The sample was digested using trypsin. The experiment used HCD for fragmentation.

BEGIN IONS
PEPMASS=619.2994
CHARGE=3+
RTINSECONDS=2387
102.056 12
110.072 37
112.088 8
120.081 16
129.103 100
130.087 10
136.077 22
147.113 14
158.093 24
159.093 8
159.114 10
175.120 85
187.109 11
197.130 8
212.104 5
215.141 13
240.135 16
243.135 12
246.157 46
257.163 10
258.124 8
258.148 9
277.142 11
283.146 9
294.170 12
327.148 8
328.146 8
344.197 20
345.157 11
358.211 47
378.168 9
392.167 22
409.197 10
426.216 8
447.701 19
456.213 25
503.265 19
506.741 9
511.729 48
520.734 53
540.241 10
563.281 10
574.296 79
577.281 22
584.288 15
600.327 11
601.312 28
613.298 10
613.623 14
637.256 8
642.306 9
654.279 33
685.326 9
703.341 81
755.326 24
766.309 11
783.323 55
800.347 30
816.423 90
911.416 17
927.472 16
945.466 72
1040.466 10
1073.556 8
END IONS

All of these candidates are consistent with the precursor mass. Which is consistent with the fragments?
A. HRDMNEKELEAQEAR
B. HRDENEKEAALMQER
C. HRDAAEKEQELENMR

Chosen: A (HRDMNEKELEAQEAR). b and y ions matched in the spectrum: 19 for A, 3 for B and 3 for C.

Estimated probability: 99%
Labelled peaks: 102.056 -> immonium E; 110.072 -> immonium H; 112.088 -> immonium R-NH3; 158.093 -> y1-NH3+; 175.120 -> y1+; 215.141 -> EL-CO internal; 240.135 -> EK-H2O internal; 243.135 -> EL internal; 246.157 -> y2+; 258.148 -> EK internal; 277.142 -> b2-NH3+; 294.170 -> b2+; 392.167 -> b6++; 409.197 -> b3+; 447.701 -> b7-NH3++; 456.213 -> b7++; 503.265 -> y4+; 511.729 -> b8-H2O++; 520.734 -> b8++; 540.241 -> b4+; 574.296 -> y5+; 577.281 -> b9++; 613.298 -> precursor-H2O+++; 613.623 -> precursor-NH3+++; 637.256 -> b5-NH3+; 654.279 -> b5+; 685.326 -> y6-H2O+; 703.341 -> y6+; 755.326 -> a6+; 766.309 -> b6-NH3+; 783.323 -> b6+; 816.423 -> y7+; 911.416 -> b7+; 945.466 -> y8+; 1040.466 -> b8+; 1073.556 -> y9+